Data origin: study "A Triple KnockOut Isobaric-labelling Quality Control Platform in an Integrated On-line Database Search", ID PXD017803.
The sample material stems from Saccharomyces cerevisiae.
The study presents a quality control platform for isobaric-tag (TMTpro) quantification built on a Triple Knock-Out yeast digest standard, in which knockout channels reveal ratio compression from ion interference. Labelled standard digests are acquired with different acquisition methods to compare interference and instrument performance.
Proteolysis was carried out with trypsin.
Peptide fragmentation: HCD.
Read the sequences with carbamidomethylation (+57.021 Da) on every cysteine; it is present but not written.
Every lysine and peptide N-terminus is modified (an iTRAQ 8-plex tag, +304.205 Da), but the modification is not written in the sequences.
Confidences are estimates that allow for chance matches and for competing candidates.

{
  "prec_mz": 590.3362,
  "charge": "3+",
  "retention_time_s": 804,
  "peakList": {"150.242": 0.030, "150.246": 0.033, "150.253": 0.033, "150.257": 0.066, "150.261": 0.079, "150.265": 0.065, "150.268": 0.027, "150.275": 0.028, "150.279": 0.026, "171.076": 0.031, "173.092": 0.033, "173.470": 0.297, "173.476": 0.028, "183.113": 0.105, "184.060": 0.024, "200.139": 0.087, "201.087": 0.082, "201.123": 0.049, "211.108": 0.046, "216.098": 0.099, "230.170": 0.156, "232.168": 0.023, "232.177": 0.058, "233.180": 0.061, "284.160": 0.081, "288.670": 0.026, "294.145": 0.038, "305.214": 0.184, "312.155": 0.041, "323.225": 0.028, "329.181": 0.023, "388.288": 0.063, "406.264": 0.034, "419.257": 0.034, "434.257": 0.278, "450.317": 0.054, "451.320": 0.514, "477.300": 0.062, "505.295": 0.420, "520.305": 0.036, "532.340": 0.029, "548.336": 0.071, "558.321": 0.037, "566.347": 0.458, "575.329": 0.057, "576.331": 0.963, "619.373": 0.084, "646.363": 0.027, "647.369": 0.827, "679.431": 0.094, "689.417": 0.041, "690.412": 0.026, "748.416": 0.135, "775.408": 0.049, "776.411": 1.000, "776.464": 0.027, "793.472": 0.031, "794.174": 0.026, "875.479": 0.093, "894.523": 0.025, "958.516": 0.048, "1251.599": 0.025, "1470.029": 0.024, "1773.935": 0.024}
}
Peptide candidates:
  EAAAEVTNLDK: 99%
PTMs: only the fixed ones
Calculated monoisotopic mass: 1767.9828 Da
Share of listed intensity explained: 75%
Bonds covered: 10 of 10
Species: Saccharomyces cerevisiae
Observed mass: 1767.987 Da
Residues whose order the peaks leave open: none
Annotation: 173.092: internal AE-CO, 183.113: internal VT-H2O, 201.087: internal AE, 201.123: internal VT, 216.098: internal TN, 305.214: whole tag, 329.181: internal TNL, 406.264: a1, 434.257: b1, 451.320: y1, 477.300: a2, 505.295: b2, 548.336: a3, 558.321: b3-H2O, 566.347: y2, 576.331: b3, 619.373: a4, 647.369: b4, 679.431: y3, 748.416: a5, 776.411: b5, 793.472: y4, 875.479: b6, 894.523: y5, 958.516: b7-H2O